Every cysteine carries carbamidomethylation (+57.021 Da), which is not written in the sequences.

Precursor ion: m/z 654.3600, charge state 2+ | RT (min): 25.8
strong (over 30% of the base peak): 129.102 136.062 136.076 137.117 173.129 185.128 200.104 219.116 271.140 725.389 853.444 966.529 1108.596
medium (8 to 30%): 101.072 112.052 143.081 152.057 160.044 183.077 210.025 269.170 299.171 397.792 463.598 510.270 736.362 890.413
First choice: AQAALQAQQVNR[+10.0083]
How sure: almost certain, 99%
Modified residues: a heavy SILAC label on R12 | Calculated mass: 1306.6981 Da | Error: +5.6 ppm | Share of listed intensity explained: 48% | Backbone bonds with an ion: 7 of 11 | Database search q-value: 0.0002 | From protein: Transcription initiation factor TFIID subunit 6 (TAF6, P49848) | Residues: 468-479 | Residues the ladder does not order: A1-Q2, A7-V10
Explained peaks: {"imm. Q": 101.072, "internal AA": 143.081, "b2-NH3": 183.077, "y1": 185.128, "b2": 200.104, "b3": 271.140, "y2": 299.171, "y6": 725.389, "y7": 853.444, "y8": 966.529, "y10": 1108.596}

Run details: SILAC-labeled Huh7.5 cells, biotin labeling, streptavidin pull-down of mixed light/heavy lysates, SDS-PAGE and in-gel trypsin digestion; nanoAcquity C18 60 min gradient, Q Exactive DDA top15 HCD. Experimental condition: organism: Homo sapiens; hepatitis C virus; strain: Huh7.5; material: cell lysate streptavidin pull-down; extract: biotinylated proteins, streptavidin enrichment, in-gel trypsin digest. The digest was prepared with trypsin. MS/MS on Q Exactive, fragmentation by HCD.